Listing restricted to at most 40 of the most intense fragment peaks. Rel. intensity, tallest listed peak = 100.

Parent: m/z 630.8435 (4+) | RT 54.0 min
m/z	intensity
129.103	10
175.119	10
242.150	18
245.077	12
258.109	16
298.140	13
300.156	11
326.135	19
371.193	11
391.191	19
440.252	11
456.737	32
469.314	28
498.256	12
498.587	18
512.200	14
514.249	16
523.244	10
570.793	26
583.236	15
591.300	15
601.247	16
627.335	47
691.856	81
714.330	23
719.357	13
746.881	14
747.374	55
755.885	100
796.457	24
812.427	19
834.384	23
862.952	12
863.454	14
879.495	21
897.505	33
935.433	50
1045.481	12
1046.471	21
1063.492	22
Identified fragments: 175.119 (y1 +R) | 391.191 (y3 +SE) | 456.737 (y7++) | 514.249 (y8++ +D) | 570.793 (y9++ +L) | 627.335 (y10++ +L) | 691.856 (y11++ +E) | 755.885 (y12++ +Q) | 812.427 (y13++ +L) | 862.952 (y14++ +T) | 469.314 (b4) | 796.457 (b7 +PTE) | 897.505 (b8 +T) | 746.881 (y12-H2O++) | 747.374 (y12-NH3++) | 879.495 (b8-H2O) | 440.252 (b8-H2O++) | 242.150 (int QL) | 258.109 (int QE) | 371.193 (int LQE) | 863.454 (y14++ iso1)
Putative peptide: KVQLPTETLQELLDLHRDSER - 0.99
Chemical formula: C108H182N32O37
Intensity explained: 65%
Cleavages seen: 11 of 20
Stretches of unproven order: K1-L4, P5-E7, L15-D18, S19-E20

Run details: Source species: Homo sapiens. Tandem mass spectra were obtained by HCD.